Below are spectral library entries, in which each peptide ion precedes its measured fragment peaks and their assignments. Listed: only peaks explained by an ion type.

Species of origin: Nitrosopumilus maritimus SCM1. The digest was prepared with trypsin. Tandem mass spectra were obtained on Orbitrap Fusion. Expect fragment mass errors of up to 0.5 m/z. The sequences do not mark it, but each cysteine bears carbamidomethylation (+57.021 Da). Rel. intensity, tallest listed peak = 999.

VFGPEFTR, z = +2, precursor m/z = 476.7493
-----
'120.13': 495 (immonium F)
'157.18': 24 (y(1)-H2O)
'175.21': 84 (y(1))
'219.22': 469 (a(2))
'229.18': 38 (b(2)-H2O)
'247.17': 119 (b(2))
'304.20': 29 (b(3))
'325.24': 212 (y(5)++)
'406.27': 22 (y(3)-NH3)
'423.25': 140 (y(3))
'424.26': 36 (y(3) M+1)
'534.33': 24 (y(4)-H2O)
'552.31': 114 (y(4))
'553.35': 33 (y(4) M+1)
'631.37': 23 (y(5)-H2O)
'649.42': 202 (y(5))
'650.43': 65 (y(5) M+1)
'688.37': 20 (y(6)-H2O)
'706.43': 999 (y(6))
'707.43': 422 (y(6) M+1)
'853.47': 222 (y(7))
'854.50': 127 (y(7) M+1)
-----
How sure: very high

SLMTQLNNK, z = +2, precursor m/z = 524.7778
-----
'103.97': 198 (immonium M)
'129.09': 66 (y(1)-H2O)
'147.10': 37 (y(1))
'173.16': 999 (a(2))
'201.13': 429 (b(2))
'244.16': 25 (y(2)-NH3)
'261.19': 103 (y(2))
'332.09': 47 (b(3))
'358.18': 41 (y(3)-NH3)
'375.28': 176 (y(3))
'376.21': 22 (y(3) M+1)
'415.24': 22 (b(4)-H2O)
'471.27': 23 (y(4)-NH3)
'488.35': 232 (y(4))
'489.37': 43 (y(4) M+1)
'543.30': 32 (b(5)-H2O)
'599.37': 68 (y(5)-NH3)
'616.37': 124 (y(5))
'617.37': 50 (y(5) M+1)
'699.42': 29 (y(6)-H2O)
'717.43': 488 (y(6))
'788.44': 20 (b(7))
'830.44': 110 (y(7)-H2O)
'848.44': 433 (y(7))
-----
How sure: very high

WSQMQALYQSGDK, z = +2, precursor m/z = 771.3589
-----
'129.12': 219 (y(1)-H2O)
'136.14': 551 (immonium Y)
'147.11': 263 (y(1))
'246.21': 187 (a(2))
'274.10': 175 (b(2))
'319.25': 252 (y(3))
'384.24': 333 (b(3)-H2O)
'388.23': 151 (y(4)-H2O)
'402.24': 340 (b(3))
'406.29': 600 (y(4))
'516.31': 188 (y(5)-H2O or b(4)-NH3)
'533.28': 162 (b(4))
'534.31': 594 (y(5))
'535.30': 220 (y(5) M+1)
'643.39': 169 (b(5)-H2O)
'661.42': 177 (b(5))
'680.38': 161 (y(6)-NH3)
'697.40': 924 (y(6))
'698.38': 445 (y(6) M+1)
'715.42': 241 (b(6)-NH3)
'810.50': 858 (y(7))
'811.50': 418 (y(7) M+1)
'881.49': 999 (y(8))
'882.49': 566 (y(8) M+1)
'991.49': 143 (b(8)-NH3 or y(9)-H2O)
'1009.55': 764 (y(9))
'1010.55': 479 (y(9) M+1)
'1140.59': 818 (y(10))
'1141.61': 588 (y(10) M+1)
'1251.64': 307 (y(11)-NH3)
'1268.65': 271 (y(11))
'1355.71': 354 (y(12))
-----
How sure: very high

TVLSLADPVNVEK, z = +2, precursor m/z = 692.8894
-----
'129.09': 64 (y(1)-H2O)
'130.08': 68 (y(1)-NH3)
'147.14': 158 (y(1))
'173.12': 614 (a(2))
'201.13': 542 (b(2))
'258.14': 60 (y(2)-H2O)
'276.20': 40 (y(2))
'296.19': 94 (b(3)-H2O)
'314.22': 91 (b(3))
'373.33': 74 (a(4))
'375.21': 30 (y(3))
'383.27': 166 (b(4)-H2O)
'401.25': 68 (b(4))
'489.33': 88 (y(4))
'496.42': 53 (b(5)-H2O)
'567.35': 999 (b(6)-H2O)
'685.42': 505 (y(6))
'800.49': 161 (y(7))
'801.49': 77 (y(7) M+1)
'871.50': 404 (y(8))
'872.54': 139 (y(8) M+1)
'984.56': 208 (y(9))
'985.62': 61 (y(9) M+1)
'1053.59': 32 (y(10)-H2O)
'1071.63': 348 (y(10))
'1072.58': 161 (y(10) M+1)
'1167.67': 32 (y(11)-NH3)
'1184.68': 199 (y(11))
-----
How sure: very high

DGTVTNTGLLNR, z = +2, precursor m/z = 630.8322
-----
'173.13': 112 (b(2))
'175.13': 54 (y(1))
'246.16': 213 (a(3))
'256.12': 290 (b(3)-H2O)
'274.13': 282 (b(3))
'289.23': 72 (y(2))
'355.18': 123 (b(4)-H2O)
'373.20': 35 (b(4))
'402.34': 129 (y(3))
'446.25': 37 (a(5))
'456.21': 72 (b(5)-H2O)
'474.25': 44 (b(5))
'515.45': 37 (y(4))
'571.35': 36 (b(6)-NH3)
'572.44': 235 (y(5))
'621.86': 115 (precursor-H2O++)
'672.38': 56 (b(7)-NH3)
'673.45': 183 (y(6))
'674.46': 52 (y(6) M+1)
'728.42': 56 (b(8)-H2O)
'769.54': 33 (y(7)-H2O)
'770.45': 106 (y(7)-NH3)
'771.47': 40 (y(7)-NH3 M+1)
'787.50': 465 (y(7))
'788.48': 220 (y(7) M+1)
'841.44': 42 (b(9)-H2O)
'870.56': 68 (y(8)-H2O)
'871.52': 155 (y(8)-NH3)
'872.46': 82 (y(8)-NH3 M+1)
'888.54': 999 (y(8))
'889.55': 409 (y(8) M+1)
'987.65': 171 (y(9))
'988.59': 76 (y(9) M+1)
-----
How sure: very high